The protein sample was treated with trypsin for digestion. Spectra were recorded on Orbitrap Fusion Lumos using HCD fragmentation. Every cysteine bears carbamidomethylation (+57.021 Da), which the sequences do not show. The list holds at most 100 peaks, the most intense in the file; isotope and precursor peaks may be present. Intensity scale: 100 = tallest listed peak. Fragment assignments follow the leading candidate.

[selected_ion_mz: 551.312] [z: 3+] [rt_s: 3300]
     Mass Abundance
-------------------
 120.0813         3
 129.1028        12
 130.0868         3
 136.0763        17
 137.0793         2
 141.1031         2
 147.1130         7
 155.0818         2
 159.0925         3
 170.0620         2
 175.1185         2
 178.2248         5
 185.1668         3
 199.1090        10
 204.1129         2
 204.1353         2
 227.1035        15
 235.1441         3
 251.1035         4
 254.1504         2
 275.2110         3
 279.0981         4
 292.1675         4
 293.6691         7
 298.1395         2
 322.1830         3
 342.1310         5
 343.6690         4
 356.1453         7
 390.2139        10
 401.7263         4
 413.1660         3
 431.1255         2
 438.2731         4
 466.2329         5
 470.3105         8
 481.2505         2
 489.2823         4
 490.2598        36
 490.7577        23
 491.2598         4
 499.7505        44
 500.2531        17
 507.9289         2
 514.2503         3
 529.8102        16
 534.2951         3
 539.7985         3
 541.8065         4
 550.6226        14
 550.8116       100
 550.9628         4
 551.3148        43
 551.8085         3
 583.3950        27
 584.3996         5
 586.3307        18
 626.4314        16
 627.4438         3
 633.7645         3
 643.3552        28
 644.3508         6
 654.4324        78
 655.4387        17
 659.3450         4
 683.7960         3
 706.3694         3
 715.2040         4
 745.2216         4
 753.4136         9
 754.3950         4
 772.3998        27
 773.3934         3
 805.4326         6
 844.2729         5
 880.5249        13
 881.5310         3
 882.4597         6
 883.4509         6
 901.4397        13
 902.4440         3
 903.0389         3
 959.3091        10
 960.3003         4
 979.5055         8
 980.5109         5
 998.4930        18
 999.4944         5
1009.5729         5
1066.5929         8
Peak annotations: 175.1185 (y1), 390.2139 (y3), 489.2823 (y4), 586.3307 (y5), 293.6691 (y5++), 643.3552 (y6), 322.1830 (y6++), 772.3998 (y7), 901.4397 (y8), 998.4930 (y9), 499.7505 (y9++), 470.3105 (b4), 583.3950 (b5), 654.4324 (b6), 880.5249 (b8), 1009.5729 (b9), 1066.5929 (b10), 754.3950 (y7-H2O), 551.3148 (parent+++), 155.0818 (internal-GP), 199.1090 (internal-PE-CO), 227.1035 (internal-PE), 254.1504 (internal-GPV), 298.1395 (internal-APE), 356.1453 (internal-PEE), 413.1660 (internal-PEEG), 500.2531 (y9++ 13C), 584.3996 (b5 13C), 655.4387 (b6 13C), 881.5310 (b8 13C), 902.4440 (y8 13C), 999.4944 (y9 13C)
Best match: RSLLLAPEEGPVSQR
Confidence in the match: 0.99
Formula: C71H122N22O23; Calculated monoisotopic mass: 1650.9053 Da; Explained intensity: 51%; Cleavages seen: 10 of 14; Observed mass: 1650.914 Da; Residues whose order the peaks leave open: R1-L4, S13-Q14